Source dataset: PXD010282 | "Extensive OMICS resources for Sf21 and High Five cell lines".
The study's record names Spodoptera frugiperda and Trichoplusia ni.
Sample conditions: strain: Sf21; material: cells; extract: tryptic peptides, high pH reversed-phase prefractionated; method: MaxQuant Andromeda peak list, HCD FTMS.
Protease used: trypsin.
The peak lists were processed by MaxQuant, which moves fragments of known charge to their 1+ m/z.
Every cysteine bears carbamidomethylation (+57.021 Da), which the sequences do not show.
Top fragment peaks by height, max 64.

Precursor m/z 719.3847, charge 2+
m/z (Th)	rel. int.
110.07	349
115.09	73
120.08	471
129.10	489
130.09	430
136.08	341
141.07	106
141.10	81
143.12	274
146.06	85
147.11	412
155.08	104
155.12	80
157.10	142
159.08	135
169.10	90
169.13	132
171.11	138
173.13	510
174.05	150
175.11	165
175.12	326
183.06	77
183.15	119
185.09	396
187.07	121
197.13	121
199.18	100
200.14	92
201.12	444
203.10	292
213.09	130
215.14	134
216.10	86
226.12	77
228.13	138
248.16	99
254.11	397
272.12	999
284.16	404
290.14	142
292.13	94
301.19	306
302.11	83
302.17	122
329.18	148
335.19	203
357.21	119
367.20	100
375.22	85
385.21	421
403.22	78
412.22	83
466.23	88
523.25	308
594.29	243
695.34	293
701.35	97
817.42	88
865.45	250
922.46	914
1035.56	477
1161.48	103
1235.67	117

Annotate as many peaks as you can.
129.10 = y1-H2O | 130.09 = y1-NH3 | 143.12 = IG-CO internal | 147.11 = y1 | 171.11 = IG internal | 173.13 = SI-CO internal | 175.11 = a2 | 185.09 = b2-H2O | 197.13 = IT-H2O internal | 201.12 = SI internal | 203.10 = b2 | 215.14 = IT internal | 228.13 = IGG internal | 248.16 = y2 | 272.12 = b3-H2O | 284.16 = TSI-H2O internal | 290.14 = b3 | 302.17 = TSI internal | 329.18 = GGIT internal | 335.19 = y3 | 375.22 = a4 | 385.21 = b4-H2O | 403.22 = b4 | 466.23 = y4 | 523.25 = y5 | 594.29 = y6 | 695.34 = y7 | 865.45 = y9 | 922.46 = y10 | 1035.56 = y11 | 1235.67 = y13

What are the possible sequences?
TTSIIGGITAGMSTK (0.99)